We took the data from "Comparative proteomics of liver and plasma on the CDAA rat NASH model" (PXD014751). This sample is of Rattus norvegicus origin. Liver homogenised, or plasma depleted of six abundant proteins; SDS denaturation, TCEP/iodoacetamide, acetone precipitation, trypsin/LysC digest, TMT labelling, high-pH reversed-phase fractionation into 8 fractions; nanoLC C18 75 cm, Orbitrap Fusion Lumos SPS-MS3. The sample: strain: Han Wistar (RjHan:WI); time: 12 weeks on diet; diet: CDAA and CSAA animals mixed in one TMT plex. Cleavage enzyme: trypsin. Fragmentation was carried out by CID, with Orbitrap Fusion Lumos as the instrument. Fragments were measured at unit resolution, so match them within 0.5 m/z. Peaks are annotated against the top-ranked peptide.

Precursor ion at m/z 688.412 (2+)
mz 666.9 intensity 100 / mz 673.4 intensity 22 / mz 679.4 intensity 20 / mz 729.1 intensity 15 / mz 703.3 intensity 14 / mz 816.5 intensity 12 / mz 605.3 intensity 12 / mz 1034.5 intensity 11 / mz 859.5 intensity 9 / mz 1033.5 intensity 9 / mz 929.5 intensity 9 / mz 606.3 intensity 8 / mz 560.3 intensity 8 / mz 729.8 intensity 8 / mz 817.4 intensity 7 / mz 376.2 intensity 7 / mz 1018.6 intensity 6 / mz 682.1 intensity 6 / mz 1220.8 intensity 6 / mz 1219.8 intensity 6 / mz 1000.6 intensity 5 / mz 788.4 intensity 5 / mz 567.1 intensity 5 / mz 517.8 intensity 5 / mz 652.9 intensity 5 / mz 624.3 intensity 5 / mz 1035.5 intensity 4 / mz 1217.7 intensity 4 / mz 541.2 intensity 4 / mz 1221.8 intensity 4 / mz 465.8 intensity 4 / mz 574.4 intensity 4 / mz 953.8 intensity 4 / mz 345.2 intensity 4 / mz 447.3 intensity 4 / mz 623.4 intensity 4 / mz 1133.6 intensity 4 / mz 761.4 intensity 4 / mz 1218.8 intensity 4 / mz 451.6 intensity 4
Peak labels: {"376.2": "y1", "447.3": "y2", "560.3": "a3", "673.4": "y4", "679.4": "p-H2O 2+", "703.3": "b4", "816.5": "b5", "817.4": "b5 iso1", "929.5": "b6", "1018.6": "y7"}
Peptide: [TMT6plex]-QTEDILAK[TMT6plex]
Est. probability: 0.99
Mods: a TMT 6/10/11-plex tag on the N-terminus and a TMT 6/10/11-plex tag on K8
Formula: C55[13C]8H108N12[15N]2O19
Calculated mass: 1374.8124 Da
Intensity explained: 28%
Protein: Hydroxyacyl-coenzyme A dehydrogenase, mitochondrial (Hadh, Q9WVK7)
Stretches of unproven order: T2-D4